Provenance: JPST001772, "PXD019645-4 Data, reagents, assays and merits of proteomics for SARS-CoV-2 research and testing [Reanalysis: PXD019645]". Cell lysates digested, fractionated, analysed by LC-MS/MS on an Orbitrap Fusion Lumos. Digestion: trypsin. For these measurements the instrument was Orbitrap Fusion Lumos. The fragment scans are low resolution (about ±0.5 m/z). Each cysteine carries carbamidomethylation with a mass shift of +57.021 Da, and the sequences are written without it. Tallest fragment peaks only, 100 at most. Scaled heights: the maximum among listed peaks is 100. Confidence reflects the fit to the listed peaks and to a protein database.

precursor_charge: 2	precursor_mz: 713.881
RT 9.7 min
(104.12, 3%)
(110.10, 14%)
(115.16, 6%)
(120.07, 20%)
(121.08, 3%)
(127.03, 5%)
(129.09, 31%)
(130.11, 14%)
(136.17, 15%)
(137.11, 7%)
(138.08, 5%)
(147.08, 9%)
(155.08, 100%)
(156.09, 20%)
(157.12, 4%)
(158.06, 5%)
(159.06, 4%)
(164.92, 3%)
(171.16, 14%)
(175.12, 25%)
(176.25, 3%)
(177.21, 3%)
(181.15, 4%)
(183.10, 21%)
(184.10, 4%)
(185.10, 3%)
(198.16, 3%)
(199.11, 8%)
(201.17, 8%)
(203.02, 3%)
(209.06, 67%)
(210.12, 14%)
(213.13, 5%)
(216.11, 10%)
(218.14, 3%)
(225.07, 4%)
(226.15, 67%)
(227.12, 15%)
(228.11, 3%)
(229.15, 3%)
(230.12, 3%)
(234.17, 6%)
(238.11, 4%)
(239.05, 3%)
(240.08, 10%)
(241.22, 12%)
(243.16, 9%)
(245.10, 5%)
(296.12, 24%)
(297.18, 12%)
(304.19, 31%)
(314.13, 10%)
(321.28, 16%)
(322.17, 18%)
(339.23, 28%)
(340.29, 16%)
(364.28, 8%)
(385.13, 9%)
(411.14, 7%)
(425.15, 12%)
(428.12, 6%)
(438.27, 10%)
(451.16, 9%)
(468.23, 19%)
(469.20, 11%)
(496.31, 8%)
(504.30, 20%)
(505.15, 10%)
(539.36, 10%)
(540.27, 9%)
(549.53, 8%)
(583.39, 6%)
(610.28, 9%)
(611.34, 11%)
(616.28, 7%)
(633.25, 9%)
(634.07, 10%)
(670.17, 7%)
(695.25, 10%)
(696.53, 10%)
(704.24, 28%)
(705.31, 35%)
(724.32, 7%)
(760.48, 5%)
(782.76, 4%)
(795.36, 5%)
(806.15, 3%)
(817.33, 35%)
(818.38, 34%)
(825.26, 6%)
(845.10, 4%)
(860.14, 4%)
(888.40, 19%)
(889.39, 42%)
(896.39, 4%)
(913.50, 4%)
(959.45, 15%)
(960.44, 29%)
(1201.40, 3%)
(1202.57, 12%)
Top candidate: QPLEAAAQTWRR
Certainty: 0.95
Could also be: -
Modified residues: none | Formula: C62H99N21O18 | Theoretical neutral mass: 1425.7477 Da | Residues whose order the peaks leave open: Q1-P2, A7-R11
Fragment matches: y1-NH3 (158.06), y1 (175.12), a2 (198.16), b2-NH3 (209.06), b2 (226.15), b3-NH3 (322.17), b3 (339.23), b4-NH3 (451.16), b4 (468.23), b5 (539.36), b6 (610.28), p-H2O++ (705.31), y6 (817.33), y7 (888.40), y8 (959.45)